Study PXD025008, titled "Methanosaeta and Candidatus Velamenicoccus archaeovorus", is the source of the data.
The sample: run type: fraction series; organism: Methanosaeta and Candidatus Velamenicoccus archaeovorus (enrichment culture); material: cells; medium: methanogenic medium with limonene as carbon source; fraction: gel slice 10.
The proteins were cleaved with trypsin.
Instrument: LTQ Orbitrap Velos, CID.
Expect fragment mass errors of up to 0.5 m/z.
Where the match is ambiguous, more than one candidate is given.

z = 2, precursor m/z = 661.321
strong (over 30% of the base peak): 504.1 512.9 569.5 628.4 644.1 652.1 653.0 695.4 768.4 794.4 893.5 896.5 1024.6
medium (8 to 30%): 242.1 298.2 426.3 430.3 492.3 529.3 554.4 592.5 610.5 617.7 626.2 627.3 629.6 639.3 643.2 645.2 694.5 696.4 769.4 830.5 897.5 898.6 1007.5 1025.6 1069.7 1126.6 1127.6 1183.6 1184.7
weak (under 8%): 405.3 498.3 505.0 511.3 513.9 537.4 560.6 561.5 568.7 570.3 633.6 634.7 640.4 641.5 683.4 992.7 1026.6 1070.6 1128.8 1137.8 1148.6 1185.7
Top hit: ALIQQEM[Oxidation]STER - 99%
Calculated mass: 1320.6344 Da | Share of listed intensity explained: 46% | Bond coverage: 8 of 10 | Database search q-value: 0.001 | Residues the ladder does not order: T9-R11
What each peak is: 405.3 (y(3)); 492.3 (y(4)); 639.3 (y(5)); 768.4 (y(6)); 896.5 (y(7)); 1024.6 (y(8)); 512.9 (y(8)^2); 569.5 (y(9)^2); 626.2 (y(10)^2); 298.2 (b(3)); 426.3 (b(4)); 554.4 (b(5)); 683.4 (b(6)); 830.5 (b(7)); 1007.5 (y(8)-NH3); 537.4 (b(5)-NH3); 652.1 (precursor-H2O^2); 640.4 (y(5)+i); 769.4 (y(6)+i); 897.5 (y(7)+i); 1025.6 (y(8)+i)